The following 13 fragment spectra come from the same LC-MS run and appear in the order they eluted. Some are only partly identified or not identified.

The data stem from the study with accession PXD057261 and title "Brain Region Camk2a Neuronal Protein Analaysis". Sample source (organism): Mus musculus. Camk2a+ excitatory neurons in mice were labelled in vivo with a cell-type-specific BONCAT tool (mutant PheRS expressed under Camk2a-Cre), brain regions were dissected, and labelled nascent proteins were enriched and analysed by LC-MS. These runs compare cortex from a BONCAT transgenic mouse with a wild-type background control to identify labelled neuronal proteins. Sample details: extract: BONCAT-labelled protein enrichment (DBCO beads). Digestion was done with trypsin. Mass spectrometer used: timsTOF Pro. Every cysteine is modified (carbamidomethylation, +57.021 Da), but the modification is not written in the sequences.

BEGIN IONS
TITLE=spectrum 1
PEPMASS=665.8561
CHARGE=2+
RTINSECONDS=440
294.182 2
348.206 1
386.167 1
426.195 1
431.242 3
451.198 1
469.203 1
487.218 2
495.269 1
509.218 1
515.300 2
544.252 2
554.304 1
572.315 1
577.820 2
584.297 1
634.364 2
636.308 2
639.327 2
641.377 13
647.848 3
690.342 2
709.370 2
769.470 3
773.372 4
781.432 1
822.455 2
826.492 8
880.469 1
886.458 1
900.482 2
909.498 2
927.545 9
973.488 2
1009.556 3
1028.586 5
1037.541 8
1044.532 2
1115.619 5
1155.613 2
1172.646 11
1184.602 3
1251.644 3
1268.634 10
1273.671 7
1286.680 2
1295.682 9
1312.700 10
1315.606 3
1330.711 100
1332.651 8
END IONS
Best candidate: GTGSTTGKPLHFK
Est. probability: 99%
Elemental formula: C59H95N17O18; Bond coverage: 11 of 12; Order not fixed by the main ion series: P9-L10
Labelled peaks: 294.182 y2, 348.206 int PLH, 386.167 b5-H2O, 431.242 y3, 487.218 b6-H2O, 495.269 int PLHF, 577.820 y11-H2O^2+, 584.297 b12-NH3^2+, 641.377 y5, 690.342 b8, 769.470 y6, 826.492 y7, 900.482 b10, 927.545 y8, 1028.586 y9, 1037.541 b11, 1115.619 y10, 1155.613 y11-NH3, 1172.646 y11, 1184.602 b12, 1273.671 y12, 1330.711 precursor
Another precursor seems to contribute: GGSSASLHNSLM[Oxidation]R, 2+, precursor 666.82. Ions: 773.372 y6, 886.458 y7, 973.488 y8, 1044.532 y9

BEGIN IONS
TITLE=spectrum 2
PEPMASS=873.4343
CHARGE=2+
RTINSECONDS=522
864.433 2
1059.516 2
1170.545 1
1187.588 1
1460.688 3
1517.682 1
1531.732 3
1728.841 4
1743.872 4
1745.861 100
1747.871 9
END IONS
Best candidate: LTACLQGQQGAEADKR
Est. probability: 90%
Elemental formula: C70H120N24O26S; Bond coverage: 4 of 15; Order not fixed by the main ion series: L1-T2, C4-L5, G7-R16
Labelled peaks: 864.433 precursor-H2O^2+, 1059.516 y10, 1170.545 y11-NH3, 1187.588 y11, 1460.688 y13, 1531.732 y14, 1745.861 precursor

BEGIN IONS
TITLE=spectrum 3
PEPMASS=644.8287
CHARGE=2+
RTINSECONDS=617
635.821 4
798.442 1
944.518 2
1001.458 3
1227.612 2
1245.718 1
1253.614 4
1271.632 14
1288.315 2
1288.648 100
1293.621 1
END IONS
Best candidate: QTDEERLELR
Est. probability: 60%
Not ruled out: something else (confidence 40%)
Labelled peaks: 635.821 precursor-H2O^2+, 798.442 y6-NH3, 944.518 y7, 1001.458 b8, 1288.648 precursor

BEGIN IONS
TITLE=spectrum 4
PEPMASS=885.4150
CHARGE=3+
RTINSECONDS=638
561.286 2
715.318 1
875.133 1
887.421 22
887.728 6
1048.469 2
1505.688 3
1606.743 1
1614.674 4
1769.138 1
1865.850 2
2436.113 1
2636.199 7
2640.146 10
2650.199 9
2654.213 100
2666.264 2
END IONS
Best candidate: KKPFM[Oxidation]LDEEGDAQTEETQPSETK
Est. probability: 60%
Not ruled out: something else (confidence 40%)
Labelled peaks: 561.286 y5, 1048.469 y9, 1505.688 b13, 1606.743 b14, 2654.213 precursor

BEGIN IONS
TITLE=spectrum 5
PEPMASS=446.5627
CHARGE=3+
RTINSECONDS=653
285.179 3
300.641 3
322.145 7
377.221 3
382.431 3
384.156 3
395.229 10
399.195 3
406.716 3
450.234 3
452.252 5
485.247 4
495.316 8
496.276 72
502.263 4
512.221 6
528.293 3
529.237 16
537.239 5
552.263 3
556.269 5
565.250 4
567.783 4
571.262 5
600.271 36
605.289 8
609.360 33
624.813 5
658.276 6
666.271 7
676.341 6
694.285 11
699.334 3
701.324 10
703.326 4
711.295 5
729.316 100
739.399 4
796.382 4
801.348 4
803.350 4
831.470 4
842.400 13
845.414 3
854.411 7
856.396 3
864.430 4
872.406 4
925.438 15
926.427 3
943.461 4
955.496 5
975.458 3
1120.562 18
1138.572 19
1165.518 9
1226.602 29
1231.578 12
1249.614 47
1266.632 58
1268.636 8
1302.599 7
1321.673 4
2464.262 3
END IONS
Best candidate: AQREDELTFTK
Est. probability: 99%
Elemental formula: C57H92N16O21; Bond coverage: 7 of 10; Order not fixed by the main ion series: R3-E4, F9-K11
Labelled peaks: 300.641 b5^2+, 377.221 y3-H2O, 395.229 y3, 485.247 b4, 496.276 y4, 529.237 int QRED, 600.271 b5, 609.360 y5, 624.813 y10-H2O^2+, 701.324 a6, 729.316 b6, 842.400 b7, 925.438 b8-H2O, 926.427 b8-NH3, 1120.562 y9-H2O, 1138.572 y9, 1249.614 y10-NH3, 1266.632 y10

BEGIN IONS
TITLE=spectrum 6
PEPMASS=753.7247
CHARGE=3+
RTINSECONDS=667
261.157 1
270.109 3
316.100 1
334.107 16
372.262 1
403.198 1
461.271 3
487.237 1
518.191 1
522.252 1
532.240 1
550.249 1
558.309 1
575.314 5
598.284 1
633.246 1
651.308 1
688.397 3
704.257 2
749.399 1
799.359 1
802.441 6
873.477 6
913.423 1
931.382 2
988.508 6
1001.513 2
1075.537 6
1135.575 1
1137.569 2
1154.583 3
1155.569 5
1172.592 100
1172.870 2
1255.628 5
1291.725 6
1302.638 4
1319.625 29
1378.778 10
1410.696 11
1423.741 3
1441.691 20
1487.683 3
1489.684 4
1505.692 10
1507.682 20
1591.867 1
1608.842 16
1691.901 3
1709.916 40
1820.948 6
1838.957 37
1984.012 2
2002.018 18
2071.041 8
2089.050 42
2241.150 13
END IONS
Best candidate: GLSYETTESPRPVGQVADKPK
Est. probability: 90%
Elemental formula: C98H159N27O34; Bond coverage: 6 of 20; Order not fixed by the main ion series: G1-L2, T6-E8, S9-D18, K19-K21
Labelled peaks: 372.262 y3, 403.198 b4-H2O, 522.252 a5, 532.240 b5-H2O, 550.249 b5, 1001.513 y18^2+, 1378.778 y13, 1691.901 y16-H2O, 1709.916 y16, 1820.948 y17-H2O, 1838.957 y17, 1984.012 y18-H2O, 2002.018 y18, 2071.041 y19-H2O, 2089.050 y19
Another precursor seems to contribute: DAM[Oxidation]PSDANLNSINK, 2+, precursor 753.35. Ions: 261.157 y2, 334.107 b3, 461.271 y4, 518.191 b5, 575.314 y5, 688.397 y6, 704.257 b7, 802.441 y7, 873.477 y8, 931.382 b9, 988.508 y9, 1075.537 y10, 1172.592 y11, 1319.625 y12

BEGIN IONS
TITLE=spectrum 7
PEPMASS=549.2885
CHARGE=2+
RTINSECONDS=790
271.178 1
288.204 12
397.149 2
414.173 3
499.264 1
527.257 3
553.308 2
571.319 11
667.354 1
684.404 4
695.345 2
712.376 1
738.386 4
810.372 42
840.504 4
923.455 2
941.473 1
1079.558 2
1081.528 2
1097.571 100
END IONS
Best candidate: RPGTDPGELR
Est. probability: 90%
Elemental formula: C45H76N16O16; Bond coverage: 4 of 9; Order not fixed by the main ion series: P2-D5, P6-E8
Labelled peaks: 271.178 y2-NH3, 288.204 y2, 499.264 a5, 527.257 b5, 553.308 y5-H2O, 571.319 y5, 810.372 b8, 923.455 b9, 941.473 y9, 1097.571 precursor

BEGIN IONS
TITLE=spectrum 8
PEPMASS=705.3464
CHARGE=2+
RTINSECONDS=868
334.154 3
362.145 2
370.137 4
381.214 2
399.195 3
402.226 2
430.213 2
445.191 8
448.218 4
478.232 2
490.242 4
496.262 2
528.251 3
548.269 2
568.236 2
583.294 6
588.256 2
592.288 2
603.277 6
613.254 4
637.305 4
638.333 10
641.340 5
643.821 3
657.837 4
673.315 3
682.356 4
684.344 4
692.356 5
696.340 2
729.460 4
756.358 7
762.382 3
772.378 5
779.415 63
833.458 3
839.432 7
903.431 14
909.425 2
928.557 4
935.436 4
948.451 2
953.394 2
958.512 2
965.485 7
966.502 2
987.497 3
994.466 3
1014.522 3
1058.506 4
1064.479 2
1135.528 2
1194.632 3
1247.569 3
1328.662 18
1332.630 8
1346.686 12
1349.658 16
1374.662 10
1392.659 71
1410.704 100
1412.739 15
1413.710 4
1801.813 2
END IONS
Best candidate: LDDTWPVSPHSR
Est. probability: 90%
Elemental formula: C62H92N18O20; Bond coverage: 5 of 11; Order not fixed by the main ion series: L1-T4, P9-R12
Labelled peaks: 445.191 b4, 496.262 y4, 583.294 y5, 613.254 b5-H2O, 682.356 y6, 696.340 precursor-H2O^2+, 762.382 y7-NH3, 779.415 y7, 965.485 y8

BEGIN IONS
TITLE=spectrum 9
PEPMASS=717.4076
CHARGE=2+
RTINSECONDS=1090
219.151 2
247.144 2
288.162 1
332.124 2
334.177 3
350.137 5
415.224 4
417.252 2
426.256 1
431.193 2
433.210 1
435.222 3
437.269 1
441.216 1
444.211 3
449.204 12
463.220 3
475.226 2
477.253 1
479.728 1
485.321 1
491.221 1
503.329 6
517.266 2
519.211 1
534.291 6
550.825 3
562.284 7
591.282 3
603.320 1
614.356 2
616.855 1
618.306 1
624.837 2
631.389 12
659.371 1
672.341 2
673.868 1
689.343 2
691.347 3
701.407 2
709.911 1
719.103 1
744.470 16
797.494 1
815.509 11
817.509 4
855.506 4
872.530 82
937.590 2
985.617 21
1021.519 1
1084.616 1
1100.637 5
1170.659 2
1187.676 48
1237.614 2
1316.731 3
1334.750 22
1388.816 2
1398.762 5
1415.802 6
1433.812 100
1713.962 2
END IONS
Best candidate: VFSDIGAIQSLKR
Est. probability: 99%
Elemental formula: C64H108N18O19; Bond coverage: 9 of 12; Order not fixed by the main ion series: S10-R13
Labelled peaks: 219.151 a2, 247.144 b2, 332.124 int FSD-H2O, 334.177 b3, 350.137 int FSD, 431.193 b4-H2O, 449.204 b4, 463.220 int FSDI, 485.321 y4-H2O, 503.329 y4, 534.291 a5, 550.825 y10^2+, 562.284 b5, 614.356 y5-NH3, 631.389 y5, 672.341 b7-H2O, 744.470 y6, 797.494 y7-H2O, 815.509 y7, 855.506 y8-NH3, 872.530 y8, 985.617 y9, 1100.637 y10, 1170.659 y11-NH3, 1187.676 y11, 1316.731 y12-H2O, 1334.750 y12, 1433.812 precursor

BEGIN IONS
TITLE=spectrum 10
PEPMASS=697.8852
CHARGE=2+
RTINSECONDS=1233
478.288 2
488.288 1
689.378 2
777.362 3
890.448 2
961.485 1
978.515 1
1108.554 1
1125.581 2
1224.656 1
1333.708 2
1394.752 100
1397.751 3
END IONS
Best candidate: GLVFAISNDRFR
Est. probability: 90%
Elemental formula: C63H99N19O17; Bond coverage: 5 of 11; Order not fixed by the main ion series: G1-L2, I6-D9, R10-R12
Labelled peaks: 478.288 y3, 488.288 b5, 777.362 y6-NH3, 890.448 y7-NH3, 961.485 y8-NH3, 978.515 y8, 1108.554 y9-NH3, 1125.581 y9, 1224.656 y10, 1394.752 precursor

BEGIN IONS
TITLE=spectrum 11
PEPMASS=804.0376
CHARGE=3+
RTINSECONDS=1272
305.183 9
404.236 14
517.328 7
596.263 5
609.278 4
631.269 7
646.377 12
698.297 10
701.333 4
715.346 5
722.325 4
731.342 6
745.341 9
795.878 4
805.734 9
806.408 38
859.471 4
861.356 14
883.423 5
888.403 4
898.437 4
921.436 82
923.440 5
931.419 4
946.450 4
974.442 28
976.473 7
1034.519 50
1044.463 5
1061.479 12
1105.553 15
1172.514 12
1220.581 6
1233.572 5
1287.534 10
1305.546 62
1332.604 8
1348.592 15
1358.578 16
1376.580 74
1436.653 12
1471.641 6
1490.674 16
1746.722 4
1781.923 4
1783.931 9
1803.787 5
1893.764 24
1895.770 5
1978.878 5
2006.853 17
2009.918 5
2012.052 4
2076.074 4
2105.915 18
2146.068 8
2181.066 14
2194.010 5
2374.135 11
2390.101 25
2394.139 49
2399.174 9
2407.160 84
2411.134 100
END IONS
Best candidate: TEGCHLYLSEDALDCEIVSAK
Est. probability: 99%
Elemental formula: C101H160N26O38S2; Bond coverage: 13 of 20; Order not fixed by the main ion series: T1-L6, S19-K21
Labelled peaks: 305.183 y3, 517.328 y5, 646.377 y6, 698.297 b6, 745.341 b13^2+, 806.408 y7, 861.356 b7, 921.436 y8, 946.450 a8, 974.442 b8, 1034.519 y9, 1044.463 b18-H2O^2+, 1061.479 b9, 1105.553 y10, 1172.514 b10-H2O, 1220.581 y11, 1287.534 b11-H2O, 1305.546 b11, 1332.604 y12-NH3, 1348.592 a12, 1358.578 b12-H2O, 1376.580 b12, 1436.653 y13, 1471.641 b13-H2O, 1746.722 b15-H2O, 1893.764 b16, 2006.853 b17, 2105.915 b18

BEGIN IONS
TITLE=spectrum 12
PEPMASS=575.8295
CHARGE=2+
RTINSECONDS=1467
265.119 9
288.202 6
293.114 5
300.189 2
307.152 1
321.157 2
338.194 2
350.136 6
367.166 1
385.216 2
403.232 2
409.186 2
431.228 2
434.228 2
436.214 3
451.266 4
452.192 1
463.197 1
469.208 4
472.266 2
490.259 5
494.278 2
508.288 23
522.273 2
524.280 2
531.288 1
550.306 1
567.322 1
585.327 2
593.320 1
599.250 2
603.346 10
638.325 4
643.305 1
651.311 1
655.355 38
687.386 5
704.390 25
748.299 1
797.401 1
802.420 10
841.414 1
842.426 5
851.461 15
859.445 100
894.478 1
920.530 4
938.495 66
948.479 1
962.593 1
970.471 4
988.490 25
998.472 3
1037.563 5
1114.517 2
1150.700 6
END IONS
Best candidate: LVSFTLSDLR
Est. probability: 99%
Elemental formula: C52H87N13O16; Bond coverage: 8 of 9; Order not fixed by the main ion series: L9-R10
Labelled peaks: 288.202 y2, 300.189 b3, 385.216 y3-H2O, 403.232 y3, 490.259 y4, 585.327 y5-H2O, 603.346 y5, 704.390 y6, 851.461 y7, 938.495 y8, 1037.563 y9
Another precursor seems to contribute: YEGFFGLYR, 2+, precursor 576.28. Ions: 293.114 b2, 350.136 b3, 451.266 y3, 508.288 y4, 655.355 y5, 802.420 y6, 859.445 y7, 988.490 y8

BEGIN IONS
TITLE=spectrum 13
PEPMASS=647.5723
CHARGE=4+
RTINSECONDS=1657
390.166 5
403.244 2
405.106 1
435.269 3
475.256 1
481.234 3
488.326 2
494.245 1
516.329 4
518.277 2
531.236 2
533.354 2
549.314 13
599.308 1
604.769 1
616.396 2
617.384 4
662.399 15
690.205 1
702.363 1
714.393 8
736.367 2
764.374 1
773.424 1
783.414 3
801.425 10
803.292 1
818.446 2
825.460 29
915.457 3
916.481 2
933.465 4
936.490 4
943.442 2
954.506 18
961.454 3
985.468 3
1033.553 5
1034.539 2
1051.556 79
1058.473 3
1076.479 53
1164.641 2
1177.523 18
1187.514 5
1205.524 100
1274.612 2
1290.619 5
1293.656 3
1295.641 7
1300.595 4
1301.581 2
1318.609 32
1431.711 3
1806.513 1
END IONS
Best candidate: RVFIM[Oxidation]DNCEELIPEYLNFIR
Est. probability: 90%
Elemental formula: C116H179N29O34S2; Bond coverage: 9 of 19; Order not fixed by the main ion series: R1-F3, M5-L11, F18-R20
Labelled peaks: 390.166 int PEY, 403.244 b3, 435.269 y3, 516.329 b4, 549.314 y4, 662.399 y5, 714.393 b6-CH4SO, 825.460 y6, 936.490 y7-H2O, 954.506 y7, 1033.553 y8-H2O, 1034.539 y8-NH3, 1051.556 y8, 1164.641 y9